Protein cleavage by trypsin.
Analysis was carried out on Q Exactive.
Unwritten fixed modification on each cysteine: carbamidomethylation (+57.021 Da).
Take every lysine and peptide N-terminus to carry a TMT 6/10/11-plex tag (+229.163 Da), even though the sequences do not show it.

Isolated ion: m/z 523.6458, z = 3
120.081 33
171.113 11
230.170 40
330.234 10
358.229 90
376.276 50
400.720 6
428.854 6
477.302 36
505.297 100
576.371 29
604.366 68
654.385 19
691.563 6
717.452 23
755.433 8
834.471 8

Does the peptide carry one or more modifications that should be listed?
None to report.

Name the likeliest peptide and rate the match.
QFVIPTMFK
Assignment confidence: 0.99
Other candidates: none

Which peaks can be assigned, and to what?
376.276 is y1; 654.385 is y3; 755.433 is y4; 358.229 is b1; 505.297 is b2; 604.366 is b3; 717.452 is b4; 834.471 is y5-H2O; 330.234 is a1; 477.302 is a2; 576.371 is a3; 120.081 is F immonium; 230.170 is tag ion

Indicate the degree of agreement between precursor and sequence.
Theory gives m/z 523.6473; the error is then -2.9 ppm.

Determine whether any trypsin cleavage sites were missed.
No, none.

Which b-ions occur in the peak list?
b1, b2, b3 and b4.